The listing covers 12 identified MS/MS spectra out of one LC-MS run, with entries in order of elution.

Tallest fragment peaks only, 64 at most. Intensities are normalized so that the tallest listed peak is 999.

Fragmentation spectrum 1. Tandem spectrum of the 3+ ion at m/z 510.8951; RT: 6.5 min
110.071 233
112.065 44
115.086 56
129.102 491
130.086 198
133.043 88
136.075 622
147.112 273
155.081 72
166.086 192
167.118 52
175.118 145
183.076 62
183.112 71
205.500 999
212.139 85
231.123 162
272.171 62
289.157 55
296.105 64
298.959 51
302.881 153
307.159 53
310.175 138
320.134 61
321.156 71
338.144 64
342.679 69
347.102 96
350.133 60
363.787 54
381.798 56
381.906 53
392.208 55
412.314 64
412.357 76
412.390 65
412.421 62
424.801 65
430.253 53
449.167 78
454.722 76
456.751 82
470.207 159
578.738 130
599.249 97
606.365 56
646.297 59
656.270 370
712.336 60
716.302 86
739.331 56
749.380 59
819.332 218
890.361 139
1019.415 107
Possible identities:
  VM[Oxidation]KHEAYGEC[Carbamidomethyl]YK: confident
Ion assignments:
  110.071 Imm-H
  129.102 y1-H2O
  130.086 y1-NH3
  133.043 Imm-C(cam)
  136.075 Imm-Y
  147.112 y1
  183.112 b2-CH4SO
  310.175 y2
  320.134 internal-HEA-H2O
  321.156 b5^2
  338.144 internal-HEA
  347.102 internal-GEC[Carbamidomethyl]
  350.133 internal-YGE
  470.207 y3
  578.738 y9^2
  599.249 y4
  656.270 y5
  712.336 b6
  716.302 y11^2
  819.332 y6
  890.361 y7
  1019.415 y8

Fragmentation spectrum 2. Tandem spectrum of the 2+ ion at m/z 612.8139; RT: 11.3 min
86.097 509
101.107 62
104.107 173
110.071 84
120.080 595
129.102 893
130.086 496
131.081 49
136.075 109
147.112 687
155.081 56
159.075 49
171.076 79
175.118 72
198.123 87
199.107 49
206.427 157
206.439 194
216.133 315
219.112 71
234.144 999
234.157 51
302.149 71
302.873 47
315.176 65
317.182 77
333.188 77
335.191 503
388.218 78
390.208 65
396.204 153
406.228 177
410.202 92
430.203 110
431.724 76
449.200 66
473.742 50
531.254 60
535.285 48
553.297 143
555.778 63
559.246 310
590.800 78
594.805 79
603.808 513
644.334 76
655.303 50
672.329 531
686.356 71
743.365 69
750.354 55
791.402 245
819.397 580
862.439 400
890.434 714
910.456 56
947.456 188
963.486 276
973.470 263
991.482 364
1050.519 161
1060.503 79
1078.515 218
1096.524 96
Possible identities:
  ASRDEIFATSK: confident
Ion assignments:
  86.097 Imm-L/I
  101.107 Imm-K
  120.080 Imm-F
  129.102 y1-H2O
  130.086 y1-NH3
  131.081 a2
  147.112 y1
  159.075 b2
  216.133 y2-H2O
  219.112 internal-FA
  234.144 y2
  315.176 b3
  317.182 y3-H2O
  335.191 y3
  388.218 y4-H2O
  406.228 y4
  410.202 b7^2
  430.203 b4
  531.254 a5
  535.285 y5-H2O
  553.297 y5
  559.246 b5
  603.808 precursor-H2O^2
  644.334 a6
  655.303 b6-NH3
  672.329 b6
  791.402 a7
  819.397 b7
  862.439 a8
  890.434 b8
  910.456 y8
  963.486 a9
  973.470 b9-H2O
  991.482 b9
  1050.519 a10
  1060.503 b10-H2O
  1078.515 b10

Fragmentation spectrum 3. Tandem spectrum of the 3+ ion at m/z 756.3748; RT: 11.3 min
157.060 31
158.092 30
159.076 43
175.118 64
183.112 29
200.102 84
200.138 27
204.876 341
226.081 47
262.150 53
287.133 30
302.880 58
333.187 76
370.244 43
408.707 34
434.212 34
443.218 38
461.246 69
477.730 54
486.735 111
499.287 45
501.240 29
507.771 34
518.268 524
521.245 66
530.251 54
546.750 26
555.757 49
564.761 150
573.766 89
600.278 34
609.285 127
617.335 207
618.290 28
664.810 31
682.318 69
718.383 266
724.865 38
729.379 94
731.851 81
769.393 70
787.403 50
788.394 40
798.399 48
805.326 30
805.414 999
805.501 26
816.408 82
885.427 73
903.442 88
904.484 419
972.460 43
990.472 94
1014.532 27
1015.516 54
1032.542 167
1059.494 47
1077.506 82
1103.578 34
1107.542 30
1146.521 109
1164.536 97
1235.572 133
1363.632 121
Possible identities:
  KGALETESSSSSAQVSTVGQASR: confident
Ion assignments:
  158.092 y1-NH3
  159.076 internal-SA
  175.118 y1
  200.102 internal-AQ
  262.150 y2
  287.133 internal-SAQ
  333.187 y3
  370.244 b4
  408.707 b8^2
  443.218 b9-H2O^2
  461.246 y4
  486.735 b10-H2O^2
  499.287 b5
  501.240 y5-NH3
  507.771 y10-H2O^2
  518.268 y5
  530.251 b11-H2O^2
  573.766 b12-H2O^2
  609.285 b13-H2O^2
  617.335 y6
  618.290 b13^2
  682.318 b14^2
  718.383 y7
  729.379 b7
  731.851 b15^2
  787.403 y8-H2O
  788.394 y8-NH3
  798.399 b8-H2O
  805.414 y8
  816.408 b8
  885.427 b9-H2O
  903.442 b9
  904.484 y9
  972.460 b10-H2O
  990.472 b10
  1014.532 y10-H2O
  1015.516 y10-NH3
  1032.542 y10
  1059.494 b11-H2O
  1077.506 b11
  1103.578 y11
  1146.521 b12-H2O
  1164.536 b12
  1235.572 b13
  1363.632 b14

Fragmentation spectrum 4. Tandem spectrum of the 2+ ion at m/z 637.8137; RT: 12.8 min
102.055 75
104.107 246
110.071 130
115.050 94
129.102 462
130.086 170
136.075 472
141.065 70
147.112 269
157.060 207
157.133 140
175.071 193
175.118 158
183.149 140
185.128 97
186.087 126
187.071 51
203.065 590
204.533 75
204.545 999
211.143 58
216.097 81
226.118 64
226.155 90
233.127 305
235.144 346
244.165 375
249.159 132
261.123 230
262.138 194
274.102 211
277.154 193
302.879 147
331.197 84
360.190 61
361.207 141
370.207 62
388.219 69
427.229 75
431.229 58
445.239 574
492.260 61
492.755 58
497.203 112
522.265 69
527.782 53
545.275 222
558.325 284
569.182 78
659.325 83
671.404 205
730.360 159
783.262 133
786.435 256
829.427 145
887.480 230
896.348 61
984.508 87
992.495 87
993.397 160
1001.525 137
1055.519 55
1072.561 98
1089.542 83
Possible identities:
  SDANTDLIGGSPK: confident
Ion assignments:
  129.102 y1-H2O
  130.086 y1-NH3
  147.112 y1
  175.071 a2
  203.065 b2
  226.155 y2-H2O
  244.165 y2
  274.102 b3
  331.197 y3
  370.207 y4-H2O
  388.219 y4
  427.229 y5-H2O
  445.239 y5
  492.260 y10-H2O^2
  492.755 y10-NH3^2
  527.782 y11-H2O^2
  558.325 y6
  671.404 y7
  786.435 y8
  887.480 y9
  1001.525 y10
  1072.561 y11

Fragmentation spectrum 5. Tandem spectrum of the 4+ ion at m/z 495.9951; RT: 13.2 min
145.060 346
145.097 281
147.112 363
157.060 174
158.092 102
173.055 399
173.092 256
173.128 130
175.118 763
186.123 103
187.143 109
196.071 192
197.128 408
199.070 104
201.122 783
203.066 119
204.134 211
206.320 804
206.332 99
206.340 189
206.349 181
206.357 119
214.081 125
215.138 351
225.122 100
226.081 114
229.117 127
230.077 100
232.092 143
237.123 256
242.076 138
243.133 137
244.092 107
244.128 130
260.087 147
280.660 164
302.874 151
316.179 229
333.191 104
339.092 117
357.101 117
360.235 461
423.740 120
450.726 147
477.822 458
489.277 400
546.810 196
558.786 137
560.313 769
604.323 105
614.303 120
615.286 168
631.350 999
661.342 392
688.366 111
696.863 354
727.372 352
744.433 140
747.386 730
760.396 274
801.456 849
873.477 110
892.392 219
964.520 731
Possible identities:
  DGSDITANDKYGLAAEGKR: confident
Ion assignments:
  145.060 a2
  145.097 internal-TA-CO
  158.092 y1-NH3
  173.055 b2
  173.092 internal-TA
  175.118 y1
  186.123 internal-GK
  187.143 internal-IT-CO
  197.128 internal-IT-H2O
  201.122 internal-DI-CO
  203.066 internal-SD
  215.138 internal-IT
  229.117 internal-DI
  230.077 internal-ND
  232.092 a3
  242.076 b3-H2O
  244.128 internal-DK
  260.087 b3
  280.660 y5^2
  316.179 y6^2
  357.101 b4-H2O
  360.235 y3
  489.277 y4
  546.810 y10^2
  560.313 y5
  604.323 y11^2
  631.350 y6
  661.342 y12^2
  696.863 y13^2
  744.433 y7
  747.386 y14^2
  801.456 y8
  964.520 y9

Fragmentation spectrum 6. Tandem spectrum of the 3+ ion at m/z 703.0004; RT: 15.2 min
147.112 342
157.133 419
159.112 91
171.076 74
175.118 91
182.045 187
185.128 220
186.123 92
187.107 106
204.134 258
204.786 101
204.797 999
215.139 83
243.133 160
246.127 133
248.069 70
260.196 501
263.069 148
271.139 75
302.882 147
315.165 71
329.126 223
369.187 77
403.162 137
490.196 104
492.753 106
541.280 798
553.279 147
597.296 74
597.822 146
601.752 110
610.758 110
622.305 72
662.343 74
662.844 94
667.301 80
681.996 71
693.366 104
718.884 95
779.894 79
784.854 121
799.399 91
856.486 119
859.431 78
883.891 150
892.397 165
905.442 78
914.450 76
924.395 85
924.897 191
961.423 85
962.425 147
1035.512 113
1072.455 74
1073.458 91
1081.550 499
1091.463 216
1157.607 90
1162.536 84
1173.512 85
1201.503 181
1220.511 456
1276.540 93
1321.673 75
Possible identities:
  DM[Oxidation]QGTHTYTAELDRPDIK: probable
Ion assignments:
  147.112 y1
  260.196 y2
  263.069 b2
  779.894 y13^2
  856.486 y7
  914.450 y16-NH3^2
  924.395 b16^2
  1157.607 y10

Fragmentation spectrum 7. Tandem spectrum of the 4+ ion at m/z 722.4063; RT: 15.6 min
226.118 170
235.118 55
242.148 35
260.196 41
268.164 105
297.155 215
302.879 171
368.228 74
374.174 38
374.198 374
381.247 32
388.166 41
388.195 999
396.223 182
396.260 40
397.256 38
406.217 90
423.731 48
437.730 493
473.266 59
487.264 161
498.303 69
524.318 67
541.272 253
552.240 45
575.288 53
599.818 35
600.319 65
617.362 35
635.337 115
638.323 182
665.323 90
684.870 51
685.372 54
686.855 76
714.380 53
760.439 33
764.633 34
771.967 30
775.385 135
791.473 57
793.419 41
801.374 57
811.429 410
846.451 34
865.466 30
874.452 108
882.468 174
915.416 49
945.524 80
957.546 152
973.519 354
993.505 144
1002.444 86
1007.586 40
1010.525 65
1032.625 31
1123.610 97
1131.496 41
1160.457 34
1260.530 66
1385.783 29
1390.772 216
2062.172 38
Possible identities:
  RPASEPHVVPQAVKPAVIQAPSETHIK: confident
Ion assignments:
  226.118 internal-PQ
  235.118 internal-PH
  242.148 internal-IQ
  260.196 y2
  268.164 internal-PAV
  297.155 internal-PQA
  381.247 internal-PAVI
  388.195 b7^2
  396.223 internal-VPQA
  396.260 internal-AVKP
  397.256 y3
  406.217 y7^2
  437.730 b8^2
  487.264 b9^2
  498.303 y4
  524.318 internal-PQAVK
  541.272 b5
  552.240 internal-PSETH
  599.818 b11^2
  635.337 b12^2
  638.323 b6
  665.323 internal-PSETHI
  684.870 b13^2
  685.372 b13^2 isotope
  714.380 y6
  775.385 b7
  793.419 y7-H2O
  811.429 y7
  874.452 b8
  882.468 y8
  945.524 a9
  957.546 y18^2
  973.519 b9
  993.505 y9-NH3
  1010.525 y9
  1123.610 y10
  1390.772 y13

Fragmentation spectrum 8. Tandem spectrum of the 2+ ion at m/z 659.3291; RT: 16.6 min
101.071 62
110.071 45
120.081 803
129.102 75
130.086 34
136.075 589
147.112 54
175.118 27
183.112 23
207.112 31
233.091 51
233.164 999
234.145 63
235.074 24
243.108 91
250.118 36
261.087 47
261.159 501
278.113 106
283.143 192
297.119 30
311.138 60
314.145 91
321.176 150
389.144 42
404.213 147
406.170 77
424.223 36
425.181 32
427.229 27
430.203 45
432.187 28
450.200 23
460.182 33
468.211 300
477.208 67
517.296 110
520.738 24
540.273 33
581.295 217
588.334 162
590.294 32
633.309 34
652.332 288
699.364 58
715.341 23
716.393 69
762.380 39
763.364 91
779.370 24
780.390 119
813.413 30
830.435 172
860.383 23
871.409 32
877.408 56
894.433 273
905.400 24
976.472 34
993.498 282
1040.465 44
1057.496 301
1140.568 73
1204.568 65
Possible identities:
  IFYNQAIM[Oxidation]SSK: confident
Ion assignments:
  101.071 Imm-Q
  120.081 Imm-F
  129.102 y1-H2O
  130.086 y1-NH3
  136.075 Imm-Y
  147.112 y1
  233.164 a2
  234.145 y2
  235.074 internal-M[Oxidation]S
  243.108 internal-NQ
  250.118 internal-YN-CO
  261.159 b2
  278.113 internal-YN
  283.143 internal-FY-CO
  311.138 internal-FY
  314.145 internal-NQA
  321.176 y3
  404.213 y4-CH4SO
  406.170 internal-YNQ
  424.223 b3
  425.181 internal-FYN
  427.229 internal-NQAI
  450.200 y4-H2O
  468.211 y4
  477.208 internal-YNQA
  517.296 y5-CH4SO
  520.738 y9-NH3^2
  581.295 y5
  588.334 y6-CH4SO
  652.332 y6
  716.393 y7-CH4SO
  762.380 y7-H2O
  763.364 y7-NH3
  780.390 y7
  830.435 y8-CH4SO
  877.408 y8-NH3
  894.433 y8
  993.498 y9-CH4SO
  1040.465 y9-NH3
  1057.496 y9
  1140.568 y10-CH4SO
  1204.568 y10

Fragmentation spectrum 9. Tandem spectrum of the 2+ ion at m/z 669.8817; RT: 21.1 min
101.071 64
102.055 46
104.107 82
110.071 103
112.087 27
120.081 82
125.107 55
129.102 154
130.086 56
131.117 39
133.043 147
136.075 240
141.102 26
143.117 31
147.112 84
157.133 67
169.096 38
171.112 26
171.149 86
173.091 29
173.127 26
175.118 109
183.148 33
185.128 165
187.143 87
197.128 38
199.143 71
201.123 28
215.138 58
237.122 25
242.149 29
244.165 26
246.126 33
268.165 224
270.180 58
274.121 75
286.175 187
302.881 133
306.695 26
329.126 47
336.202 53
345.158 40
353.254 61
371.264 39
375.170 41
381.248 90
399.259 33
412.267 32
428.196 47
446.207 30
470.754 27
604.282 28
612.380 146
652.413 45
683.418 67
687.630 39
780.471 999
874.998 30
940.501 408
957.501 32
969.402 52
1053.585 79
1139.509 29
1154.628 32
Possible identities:
  LATLC[Carbamidomethyl]PAPVLQR: confident
Ion assignments:
  101.071 Imm-Q
  112.087 Imm-R-NH3
  133.043 Imm-C(cam)
  141.102 internal-PA-CO
  157.133 a2
  169.096 internal-PA
  173.091 internal-AT
  175.118 y1
  185.128 b2
  187.143 internal-TL-CO
  197.128 internal-PV
  215.138 internal-TL
  242.149 internal-LQ
  246.126 internal-LC[Carbamidomethyl]-CO
  268.165 b3-H2O
  274.121 internal-LC[Carbamidomethyl]
  286.175 b3
  329.126 internal-C[Carbamidomethyl]PA
  371.264 a4
  375.170 internal-TLC[Carbamidomethyl]
  381.248 b4-H2O
  399.259 b4
  446.207 internal-ATLC[Carbamidomethyl]
  470.754 y8^2
  612.380 y5
  683.418 y6
  780.471 y7
  940.501 y8
  1053.585 y9
  1154.628 y10

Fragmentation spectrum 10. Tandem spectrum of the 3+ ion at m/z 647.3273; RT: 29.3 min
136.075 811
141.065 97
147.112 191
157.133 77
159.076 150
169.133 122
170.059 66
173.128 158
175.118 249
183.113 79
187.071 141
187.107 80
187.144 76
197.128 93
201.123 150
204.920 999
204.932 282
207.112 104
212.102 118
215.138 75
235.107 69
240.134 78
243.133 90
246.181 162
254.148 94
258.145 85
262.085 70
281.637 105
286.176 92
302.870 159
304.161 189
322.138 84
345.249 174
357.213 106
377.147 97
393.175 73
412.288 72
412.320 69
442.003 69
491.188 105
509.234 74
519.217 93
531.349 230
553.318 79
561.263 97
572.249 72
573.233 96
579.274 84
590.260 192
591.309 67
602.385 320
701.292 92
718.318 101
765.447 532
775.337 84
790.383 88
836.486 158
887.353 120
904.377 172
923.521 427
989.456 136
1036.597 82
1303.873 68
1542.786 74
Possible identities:
  ASAM[Oxidation]NVQGELSAYASVVVK: confident
Ion assignments:
  136.075 Imm-Y
  141.065 b2-H2O
  147.112 y1
  159.076 b2
  173.128 y3^2
  183.113 internal-LS-H2O
  187.071 internal-GE
  187.107 internal-SV
  201.123 internal-LS
  207.112 internal-AY-CO
  212.102 b3-H2O
  215.138 internal-EL-CO
  235.107 internal-AY
  240.134 internal-ASV-H2O
  243.133 internal-EL
  246.181 y2
  258.145 internal-ASV
  262.085 internal-M[Oxidation]N
  286.176 internal-SVV
  322.138 internal-SAY
  345.249 y3
  357.213 internal-ASVV
  377.147 b4
  393.175 internal-SAYA
  491.188 b5
  531.349 y5
  572.249 b6-H2O
  573.233 b6-NH3
  590.260 b6
  602.385 y6
  701.292 b7-NH3
  718.318 b7
  765.447 y7
  775.337 b8
  836.486 y8
  887.353 b9-NH3
  904.377 b9
  923.521 y9
  1036.597 y10

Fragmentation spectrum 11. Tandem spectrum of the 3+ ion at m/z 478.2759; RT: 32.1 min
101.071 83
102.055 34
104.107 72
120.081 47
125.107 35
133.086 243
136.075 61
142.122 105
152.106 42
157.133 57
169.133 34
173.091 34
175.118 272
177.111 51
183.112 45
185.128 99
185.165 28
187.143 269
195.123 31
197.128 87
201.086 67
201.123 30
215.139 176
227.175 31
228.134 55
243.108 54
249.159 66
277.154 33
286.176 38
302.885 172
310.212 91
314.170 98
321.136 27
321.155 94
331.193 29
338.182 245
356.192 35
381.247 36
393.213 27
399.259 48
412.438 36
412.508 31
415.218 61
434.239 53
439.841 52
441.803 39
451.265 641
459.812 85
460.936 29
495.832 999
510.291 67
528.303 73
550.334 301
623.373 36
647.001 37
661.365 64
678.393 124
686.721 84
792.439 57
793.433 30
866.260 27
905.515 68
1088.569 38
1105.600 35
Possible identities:
  LTLAELNQVLYR: confident
Ion assignments:
  101.071 Imm-Q
  102.055 Imm-E
  136.075 Imm-Y
  157.133 internal-LA-CO
  173.091 internal-AE-CO
  175.118 y1
  185.128 internal-LA
  187.143 a2
  197.128 b2-H2O
  201.086 internal-AE
  215.139 b2
  228.134 internal-LN
  243.108 internal-NQ
  249.159 internal-LY-CO
  277.154 internal-LY
  286.176 internal-TLA
  310.212 b3-H2O
  314.170 internal-LAE
  321.155 y2-NH3
  338.182 y2
  356.192 internal-LNQ
  381.247 b4-H2O
  399.259 b4
  415.218 internal-TLAE
  434.239 y3-NH3
  451.265 y3
  510.291 b5-H2O
  528.303 b5
  550.334 y4
  623.373 b6-H2O
  661.365 y5-NH3
  678.393 y5
  792.439 y6
  905.515 y7
  1088.569 y9-NH3
  1105.600 y9

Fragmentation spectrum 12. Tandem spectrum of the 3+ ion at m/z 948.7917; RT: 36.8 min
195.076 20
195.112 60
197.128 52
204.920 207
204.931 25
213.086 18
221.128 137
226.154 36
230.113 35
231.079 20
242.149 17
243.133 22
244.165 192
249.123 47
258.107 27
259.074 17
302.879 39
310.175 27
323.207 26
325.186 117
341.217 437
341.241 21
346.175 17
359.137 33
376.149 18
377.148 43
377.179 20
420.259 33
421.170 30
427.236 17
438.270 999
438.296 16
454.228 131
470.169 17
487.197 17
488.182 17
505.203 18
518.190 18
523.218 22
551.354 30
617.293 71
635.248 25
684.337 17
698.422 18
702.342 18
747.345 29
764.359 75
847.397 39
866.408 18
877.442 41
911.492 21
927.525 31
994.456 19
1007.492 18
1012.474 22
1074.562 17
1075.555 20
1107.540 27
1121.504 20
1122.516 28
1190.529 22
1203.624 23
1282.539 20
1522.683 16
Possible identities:
  TFPVQEYFLEDC[Carbamidomethyl]IQM[Oxidation]TQFIPPPK: confident
Ion assignments:
  195.112 internal-PP
  197.128 internal-PV
  221.128 a2
  226.154 y2-H2O
  230.113 internal-TQ
  242.149 internal-IQ
  243.133 internal-LE
  244.165 y2
  249.123 b2
  258.107 internal-QE
  323.207 y3-H2O
  325.186 internal-PVQ
  341.217 y3
  346.175 b3
  359.137 internal-QM[Oxidation]T-H2O
  377.148 internal-QM[Oxidation]T
  377.179 internal-TQF
  420.259 y4-H2O
  421.170 internal-QEY
  427.236 b4-H2O
  438.270 y4
  454.228 internal-PVQE
  505.203 internal-QM[Oxidation]TQ
  518.190 internal-LEDC[Carbamidomethyl]
  551.354 y5
  617.293 internal-PVQEY
  684.337 b6-H2O
  698.422 y6
  702.342 b6
  764.359 internal-PVQEYF
  847.397 b7-H2O
  927.525 y8
  994.456 b8-H2O
  1012.474 b8
  1074.562 y9
  1107.540 b9-H2O

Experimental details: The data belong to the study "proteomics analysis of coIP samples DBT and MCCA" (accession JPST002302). The analysed material came from Mus musculus. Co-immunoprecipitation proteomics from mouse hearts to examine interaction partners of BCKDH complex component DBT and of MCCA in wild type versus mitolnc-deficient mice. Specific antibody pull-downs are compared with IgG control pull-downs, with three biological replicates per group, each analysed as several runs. Digestion was done with trypsin. Acquisition details: instrument Q Exactive, fragmentation HCD.